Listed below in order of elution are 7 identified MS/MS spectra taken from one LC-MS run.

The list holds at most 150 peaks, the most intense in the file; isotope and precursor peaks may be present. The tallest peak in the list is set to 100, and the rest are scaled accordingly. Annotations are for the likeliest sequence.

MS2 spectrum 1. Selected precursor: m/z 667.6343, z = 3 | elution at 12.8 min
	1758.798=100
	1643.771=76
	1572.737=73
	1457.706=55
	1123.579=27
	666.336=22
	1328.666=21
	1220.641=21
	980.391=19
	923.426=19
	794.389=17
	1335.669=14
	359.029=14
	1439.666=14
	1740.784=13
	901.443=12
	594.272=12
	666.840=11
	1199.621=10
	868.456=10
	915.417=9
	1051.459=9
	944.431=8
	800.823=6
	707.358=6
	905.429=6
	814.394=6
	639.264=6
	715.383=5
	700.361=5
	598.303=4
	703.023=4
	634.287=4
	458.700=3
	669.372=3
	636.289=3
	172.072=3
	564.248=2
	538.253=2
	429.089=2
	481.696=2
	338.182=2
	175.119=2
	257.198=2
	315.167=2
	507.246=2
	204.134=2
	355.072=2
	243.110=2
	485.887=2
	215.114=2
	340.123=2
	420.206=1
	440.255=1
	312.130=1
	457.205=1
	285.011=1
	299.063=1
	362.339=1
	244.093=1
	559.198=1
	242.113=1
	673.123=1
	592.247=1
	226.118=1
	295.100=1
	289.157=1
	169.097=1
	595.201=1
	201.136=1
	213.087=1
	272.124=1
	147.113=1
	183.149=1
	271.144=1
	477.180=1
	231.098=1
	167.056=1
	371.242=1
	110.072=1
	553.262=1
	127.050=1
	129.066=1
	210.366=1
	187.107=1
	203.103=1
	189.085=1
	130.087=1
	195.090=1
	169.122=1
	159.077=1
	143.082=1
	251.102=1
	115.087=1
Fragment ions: 175.119: y(1) +R; 715.383: y(7); 901.443: y(9) +GE; 1199.621: y(12) +AAR; 1328.666: y(13) +E; 1457.706: y(14) +E; 1572.737: y(15) +D; 1643.771: y(16) +A; 1758.798: y(17) +D; 915.417: y(18)++ +A; 172.072: b(3) +GGG; 243.110: b(4) +A; 1740.784: y(17)-H2O; 340.123: b(5)-H2O; 215.114: a(4); 115.087: int. AA-CO; 129.066: int. GA; 143.082: int. AA; 244.093: int. GAD; 272.124: int. EAA
Top candidate: GGGADADEEAARGEAAQAAQR
Assignment confidence: 0.90
Chemical formula: C77H125N29O34
Precursor mass error: -6.6 ppm
Explained intensity: 54%

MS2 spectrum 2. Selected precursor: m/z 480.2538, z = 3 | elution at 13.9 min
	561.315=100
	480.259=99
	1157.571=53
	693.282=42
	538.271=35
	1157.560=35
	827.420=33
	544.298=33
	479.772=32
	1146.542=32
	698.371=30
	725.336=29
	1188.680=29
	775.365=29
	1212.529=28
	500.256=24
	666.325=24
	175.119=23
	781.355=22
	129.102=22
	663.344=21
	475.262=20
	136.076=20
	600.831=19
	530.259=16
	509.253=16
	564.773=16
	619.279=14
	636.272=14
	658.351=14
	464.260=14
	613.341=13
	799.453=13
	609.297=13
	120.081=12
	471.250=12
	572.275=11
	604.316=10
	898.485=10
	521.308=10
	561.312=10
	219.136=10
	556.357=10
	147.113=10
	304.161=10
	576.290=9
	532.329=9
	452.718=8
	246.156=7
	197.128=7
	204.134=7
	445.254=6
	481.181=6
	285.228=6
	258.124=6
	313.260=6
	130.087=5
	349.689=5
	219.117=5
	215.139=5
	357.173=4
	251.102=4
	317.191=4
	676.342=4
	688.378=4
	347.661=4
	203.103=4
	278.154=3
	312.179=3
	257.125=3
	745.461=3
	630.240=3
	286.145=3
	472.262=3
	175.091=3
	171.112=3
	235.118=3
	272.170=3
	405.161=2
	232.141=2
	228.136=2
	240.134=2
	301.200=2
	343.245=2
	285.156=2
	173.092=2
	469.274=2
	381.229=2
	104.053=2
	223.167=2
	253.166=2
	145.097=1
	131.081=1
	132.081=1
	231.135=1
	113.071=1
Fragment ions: 175.119: y(1) +R; 246.156: y(2) +A; 317.191: y(3) +A; 464.260: y(4) +F; 561.315: y(5) +P; 698.371: y(6) +H; 349.689: y(6)++; 827.420: y(7) +E; 500.256: y(9)++ +TA; 1157.571: y(11) +GT; 663.344: y(13)++ +AP; 544.298: y(5)-NH3; 120.081: Imm-F
Top candidate: LAPGTTAEHPFAAR
Assignment confidence: 0.99
Chemical formula: C64H99N19O19
Precursor mass error: +2.2 ppm
Explained intensity: 28%

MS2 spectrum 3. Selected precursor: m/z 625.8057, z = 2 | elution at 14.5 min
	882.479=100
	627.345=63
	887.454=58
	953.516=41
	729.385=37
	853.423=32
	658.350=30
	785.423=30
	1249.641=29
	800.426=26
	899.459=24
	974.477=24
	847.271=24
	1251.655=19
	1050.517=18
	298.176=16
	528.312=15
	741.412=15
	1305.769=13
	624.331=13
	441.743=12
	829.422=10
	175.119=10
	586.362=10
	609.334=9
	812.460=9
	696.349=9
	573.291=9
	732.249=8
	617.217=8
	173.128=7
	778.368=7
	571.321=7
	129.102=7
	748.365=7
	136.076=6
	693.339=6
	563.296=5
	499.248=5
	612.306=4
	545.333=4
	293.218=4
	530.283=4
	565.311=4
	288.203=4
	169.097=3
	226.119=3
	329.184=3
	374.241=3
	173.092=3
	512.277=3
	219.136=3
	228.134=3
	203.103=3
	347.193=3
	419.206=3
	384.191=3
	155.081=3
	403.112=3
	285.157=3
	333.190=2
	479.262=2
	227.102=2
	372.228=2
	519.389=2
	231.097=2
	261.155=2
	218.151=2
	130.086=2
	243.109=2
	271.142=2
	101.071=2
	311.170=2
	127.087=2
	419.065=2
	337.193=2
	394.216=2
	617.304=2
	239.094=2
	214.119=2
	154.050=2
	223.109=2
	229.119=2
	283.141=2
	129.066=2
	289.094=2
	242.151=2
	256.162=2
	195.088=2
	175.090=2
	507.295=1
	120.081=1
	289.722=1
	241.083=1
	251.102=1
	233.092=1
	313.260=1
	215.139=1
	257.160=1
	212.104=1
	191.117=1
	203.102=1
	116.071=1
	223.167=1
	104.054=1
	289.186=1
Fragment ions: 175.119: y(1) +R; 288.203: y(2) +L; 571.321: y(5) +GPE; 658.350: y(6) +S; 729.385: y(7) +A; 800.426: y(8) +A; 887.454: y(9) +S; 1050.517: y(10) +Y; 173.092: a(2); 136.076: Imm-Y
Top candidate: AEYSAASGPELR
Assignment confidence: 0.99
Chemical formula: C53H83N15O20
Precursor mass error: +2.4 ppm
Explained intensity: 22%

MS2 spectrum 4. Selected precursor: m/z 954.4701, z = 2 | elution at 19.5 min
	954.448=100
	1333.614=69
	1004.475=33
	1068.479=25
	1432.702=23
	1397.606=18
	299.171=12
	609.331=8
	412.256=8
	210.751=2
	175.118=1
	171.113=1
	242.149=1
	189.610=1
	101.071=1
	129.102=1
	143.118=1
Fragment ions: 175.118: y(1) +R; 1068.479: y(9); 1397.606: y(12) +TNN; 171.113: b(2) +AV; 299.171: b(3) +Q; 412.256: b(4) +L; 1004.475: y(9)-CH4SO; 1333.614: y(12)-CH4SO; 143.118: a(2); 101.071: Imm-Q
Top candidate: AVQLVTNNPSM(ox)QEYAAR
Assignment confidence: 0.90
Chemical formula: C80H130N24O28S
Precursor mass error: +2.6 ppm
Explained intensity: 55%

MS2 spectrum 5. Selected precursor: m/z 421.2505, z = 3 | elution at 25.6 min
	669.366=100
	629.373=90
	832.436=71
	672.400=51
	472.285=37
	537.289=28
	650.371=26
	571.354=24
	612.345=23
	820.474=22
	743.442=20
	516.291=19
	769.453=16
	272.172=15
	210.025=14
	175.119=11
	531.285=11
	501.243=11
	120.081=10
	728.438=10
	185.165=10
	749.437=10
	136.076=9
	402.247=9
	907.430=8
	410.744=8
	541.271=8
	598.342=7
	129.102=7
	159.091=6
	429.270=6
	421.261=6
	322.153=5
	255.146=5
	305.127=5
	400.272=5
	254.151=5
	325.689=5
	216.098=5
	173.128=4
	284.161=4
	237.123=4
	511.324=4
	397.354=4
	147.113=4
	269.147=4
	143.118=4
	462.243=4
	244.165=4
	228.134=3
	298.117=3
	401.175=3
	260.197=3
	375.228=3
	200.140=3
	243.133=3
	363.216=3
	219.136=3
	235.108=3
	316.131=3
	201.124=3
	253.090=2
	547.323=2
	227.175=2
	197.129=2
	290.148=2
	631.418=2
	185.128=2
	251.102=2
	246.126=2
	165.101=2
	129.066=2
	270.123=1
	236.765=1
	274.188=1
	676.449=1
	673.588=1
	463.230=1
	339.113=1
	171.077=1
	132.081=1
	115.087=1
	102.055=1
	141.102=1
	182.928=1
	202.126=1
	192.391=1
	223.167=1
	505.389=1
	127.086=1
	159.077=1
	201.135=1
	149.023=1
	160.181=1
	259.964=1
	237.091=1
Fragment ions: 175.119: y(1) +R; 272.172: y(2) +P; 537.289: y(4) +HQ; 269.147: y(4)++; 650.371: y(5) +I; 325.689: y(5)++; 749.437: y(6) +V; 375.228: y(6)++; 820.474: y(7) +A; 410.744: y(7)++; 216.098: b(2) +TN; 255.146: y(2)-NH3
Top candidate: TNIIAVIHQPR
Assignment confidence: 0.99
Chemical formula: C56H96N18O15
Precursor mass error: -0.5 ppm
Explained intensity: 16%

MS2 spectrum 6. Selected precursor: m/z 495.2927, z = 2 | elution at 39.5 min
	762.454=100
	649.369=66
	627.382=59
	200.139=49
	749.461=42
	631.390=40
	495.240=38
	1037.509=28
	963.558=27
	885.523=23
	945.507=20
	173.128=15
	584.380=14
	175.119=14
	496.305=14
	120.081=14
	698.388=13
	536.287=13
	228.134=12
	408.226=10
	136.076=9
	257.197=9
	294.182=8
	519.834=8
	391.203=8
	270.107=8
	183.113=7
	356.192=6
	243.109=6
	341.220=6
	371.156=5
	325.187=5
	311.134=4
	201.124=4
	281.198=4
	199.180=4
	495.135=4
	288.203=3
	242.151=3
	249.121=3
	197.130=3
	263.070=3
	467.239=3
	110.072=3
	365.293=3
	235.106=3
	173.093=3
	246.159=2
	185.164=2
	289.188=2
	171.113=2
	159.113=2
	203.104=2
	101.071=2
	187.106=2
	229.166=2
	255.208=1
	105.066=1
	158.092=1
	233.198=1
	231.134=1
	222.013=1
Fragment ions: 294.182: y(2) +FK; 408.226: y(3) +N; 536.287: y(4) +Q; 649.369: y(5) +L; 325.187: y(5)++; 762.454: y(6) +L; 228.134: b(2) +NI; 341.220: b(3) +L; 391.203: y(3)-NH3; 200.139: a(2); 242.151: int. LQ; 243.109: int. QN; 356.192: int. LQN; 101.071: Imm-Q; 120.081: Imm-F
Top candidate: NILLQNFK
Assignment confidence: 0.99
Chemical formula: C46H76N12O12
Precursor mass error: +0.3 ppm
Explained intensity: 40%

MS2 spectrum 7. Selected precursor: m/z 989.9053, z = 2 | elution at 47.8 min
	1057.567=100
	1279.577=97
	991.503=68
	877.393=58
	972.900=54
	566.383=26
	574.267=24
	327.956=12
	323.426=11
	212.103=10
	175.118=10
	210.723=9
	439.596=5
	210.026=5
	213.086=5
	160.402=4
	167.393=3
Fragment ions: 175.118: y(1) +R; 574.267: y(4) +HFD; 877.393: y(7) +MAT; 1279.577: y(11); 212.103: int. PN
Top candidate: (pyro)-QC(cam)PNC(cam)GPGTFMATHFDR
Assignment confidence: 0.90
Chemical formula: C83H119N25O26S3
Precursor mass error: +2.0 ppm
Explained intensity: 40%

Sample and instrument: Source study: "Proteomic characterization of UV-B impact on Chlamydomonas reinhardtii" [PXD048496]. organism=Chlamydomonas reinhardtii. Recorded for this sample: material: cells, membrane-enriched pellet; treatment: control (UV-B blocked); time: 16 h; medium: High Salt Medium. Enzyme: trypsin. Mass spectrometer: Q Exactive HF.